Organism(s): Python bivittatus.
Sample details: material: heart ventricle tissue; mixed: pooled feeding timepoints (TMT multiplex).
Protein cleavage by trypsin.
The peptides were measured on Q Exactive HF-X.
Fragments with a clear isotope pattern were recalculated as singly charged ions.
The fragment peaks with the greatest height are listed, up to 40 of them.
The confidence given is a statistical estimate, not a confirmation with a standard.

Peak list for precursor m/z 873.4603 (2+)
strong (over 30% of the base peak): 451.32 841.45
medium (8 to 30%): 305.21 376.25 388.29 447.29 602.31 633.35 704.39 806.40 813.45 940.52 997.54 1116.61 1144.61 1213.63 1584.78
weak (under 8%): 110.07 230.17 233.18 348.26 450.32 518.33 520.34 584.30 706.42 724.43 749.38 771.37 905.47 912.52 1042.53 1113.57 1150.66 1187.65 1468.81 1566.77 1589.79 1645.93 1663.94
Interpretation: [TMTpro]-AAADAHVGFC[Trioxidation]K[TMTpro]
Estimated confidence: highly likely
Alternative assignments: nothing close
Calculated monoisotopic mass: 1744.9064 Da
Precursor mass error: -0.2 ppm
Intensity explained: 79%
Protein's organism: Python bivittatus
Observed mass: 1744.906 Da
Marked peaks: 451.32 y1 | 602.31 y2 | 749.38 y3 | 806.40 y4 | 905.47 y5 | 1042.53 y6 | 1113.57 y7 | 376.25 b1 | 447.29 b2 | 518.33 b3 | 633.35 b4 | 704.39 b5 | 841.45 b6 | 940.52 b7 | 997.54 b8 | 1144.61 b9 | 584.30 y2-18 | 348.26 a1 | 813.45 a6 | 912.52 a7 | 1116.61 a9 | 110.07 imm H | 305.21 intact tag